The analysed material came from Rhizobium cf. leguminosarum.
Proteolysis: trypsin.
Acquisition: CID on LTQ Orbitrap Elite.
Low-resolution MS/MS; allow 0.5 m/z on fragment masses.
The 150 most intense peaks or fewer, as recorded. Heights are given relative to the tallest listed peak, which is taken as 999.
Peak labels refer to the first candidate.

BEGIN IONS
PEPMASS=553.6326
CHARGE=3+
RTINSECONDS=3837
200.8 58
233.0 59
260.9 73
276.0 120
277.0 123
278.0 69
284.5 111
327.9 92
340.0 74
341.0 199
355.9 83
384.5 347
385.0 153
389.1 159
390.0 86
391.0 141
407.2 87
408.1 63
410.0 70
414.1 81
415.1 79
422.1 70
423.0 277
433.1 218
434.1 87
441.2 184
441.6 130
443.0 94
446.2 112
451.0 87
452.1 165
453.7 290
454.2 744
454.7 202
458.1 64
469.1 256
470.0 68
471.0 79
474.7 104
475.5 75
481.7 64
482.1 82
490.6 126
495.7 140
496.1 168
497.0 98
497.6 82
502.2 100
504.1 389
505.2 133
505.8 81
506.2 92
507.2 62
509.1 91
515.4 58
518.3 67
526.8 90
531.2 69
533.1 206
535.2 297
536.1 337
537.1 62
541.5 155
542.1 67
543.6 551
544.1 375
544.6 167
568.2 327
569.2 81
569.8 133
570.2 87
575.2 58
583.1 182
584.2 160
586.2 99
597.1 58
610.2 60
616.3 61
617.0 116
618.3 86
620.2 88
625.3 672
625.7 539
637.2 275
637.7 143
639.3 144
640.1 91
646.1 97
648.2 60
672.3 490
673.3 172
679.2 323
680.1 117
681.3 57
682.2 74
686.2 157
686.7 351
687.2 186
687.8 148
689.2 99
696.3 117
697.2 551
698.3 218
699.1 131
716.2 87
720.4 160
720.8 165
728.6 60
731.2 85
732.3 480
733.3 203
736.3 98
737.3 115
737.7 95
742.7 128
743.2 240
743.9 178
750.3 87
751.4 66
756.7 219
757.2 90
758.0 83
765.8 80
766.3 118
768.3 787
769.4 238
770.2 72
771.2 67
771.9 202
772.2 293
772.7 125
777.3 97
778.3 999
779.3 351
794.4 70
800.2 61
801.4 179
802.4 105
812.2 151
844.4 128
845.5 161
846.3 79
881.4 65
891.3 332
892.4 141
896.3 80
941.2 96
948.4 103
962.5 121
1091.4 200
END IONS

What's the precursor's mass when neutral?
1657.876 Da, which is the difference m/z − 1.00728 multiplied by 3.

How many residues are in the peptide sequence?
Its length is 16 residues.

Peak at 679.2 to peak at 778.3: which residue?
Difference 99.1, in line with valine (V) (residue mass 99.1).

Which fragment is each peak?
m/z 341.0: y3
m/z 410.0: b4
m/z 441.2: y8^2+
m/z 446.2: b9^2+
m/z 452.1: y4-17
m/z 469.1: y4
m/z 470.0: y4 iso1
m/z 490.6: y9^2+
m/z 568.2: y5
m/z 569.2: y5 iso1
m/z 625.3: y12^2+
m/z 679.2: b7
m/z 680.1: b7 iso1
m/z 689.2: y13^2+
m/z 697.2: y6
m/z 698.3: y6 iso1
m/z 768.3: y7
m/z 769.4: y7 iso1
m/z 778.3: b8
m/z 779.3: b8 iso1
m/z 881.4: y8
m/z 891.3: b9
m/z 892.4: b9 iso1
m/z 1091.4: b11

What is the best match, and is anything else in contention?
[-17.0265]-QGIKPGDVLAEVQGHK, near certain, 99%